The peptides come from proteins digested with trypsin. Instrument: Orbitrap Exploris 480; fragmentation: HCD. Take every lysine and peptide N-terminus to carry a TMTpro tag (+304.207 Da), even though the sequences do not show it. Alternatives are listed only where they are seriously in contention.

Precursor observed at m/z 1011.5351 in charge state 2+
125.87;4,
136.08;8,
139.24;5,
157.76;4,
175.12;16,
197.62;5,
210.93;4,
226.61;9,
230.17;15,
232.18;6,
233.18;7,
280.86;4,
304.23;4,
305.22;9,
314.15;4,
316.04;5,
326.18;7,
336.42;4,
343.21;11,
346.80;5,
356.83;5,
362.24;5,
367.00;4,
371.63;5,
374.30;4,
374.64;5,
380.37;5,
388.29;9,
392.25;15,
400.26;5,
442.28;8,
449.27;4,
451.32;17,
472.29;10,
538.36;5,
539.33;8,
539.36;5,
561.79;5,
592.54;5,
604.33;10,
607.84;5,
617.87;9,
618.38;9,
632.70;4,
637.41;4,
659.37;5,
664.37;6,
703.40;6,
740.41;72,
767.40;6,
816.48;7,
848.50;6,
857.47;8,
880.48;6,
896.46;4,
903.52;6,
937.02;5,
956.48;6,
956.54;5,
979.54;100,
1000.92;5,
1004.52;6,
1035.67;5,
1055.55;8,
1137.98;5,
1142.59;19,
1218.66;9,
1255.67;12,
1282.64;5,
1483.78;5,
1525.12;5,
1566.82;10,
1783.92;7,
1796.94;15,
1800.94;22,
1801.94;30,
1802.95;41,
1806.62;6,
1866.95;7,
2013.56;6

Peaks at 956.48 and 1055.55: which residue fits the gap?
gap=99.07; residue=valine (V); residue mass=99.07

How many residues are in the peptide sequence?
17 amino acid residues.

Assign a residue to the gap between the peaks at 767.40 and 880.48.
A gap of 113.08 fits leucine or isoleucine (L/I), residue mass 113.08.

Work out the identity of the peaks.
175.12 (y1), 305.22 (whole tag), 326.18 (y3-NH3), 343.21 (y3), 392.25 (b1), 442.28 (y4), 539.33 (y5), 604.33 (b3-CH4SO), 703.40 (b4-CH4SO), 740.41 (y8), 767.40 (b4), 816.48 (b5-CH4SO), 880.48 (b5), 903.52 (b6-CH4SO), 956.48 (y10), 979.54 (p-CH4SO++), 1055.55 (y11), 1142.59 (y12), 1218.66 (b9-CH4SO), 1255.67 (y13), 1483.78 (y15), 1566.82 (y16-CH4SO)

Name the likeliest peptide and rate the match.
SM[Oxidation]EVLSVTDGGSPVPAR - 0.99

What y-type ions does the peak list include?
y1, y3, y4, y5, y8, y10, y11, y12, y13 and y15.

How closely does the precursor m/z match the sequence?
The theoretical value, m/z 1011.5285, yields a relative error of +6.5 ppm.

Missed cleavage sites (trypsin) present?
Zero missed sites.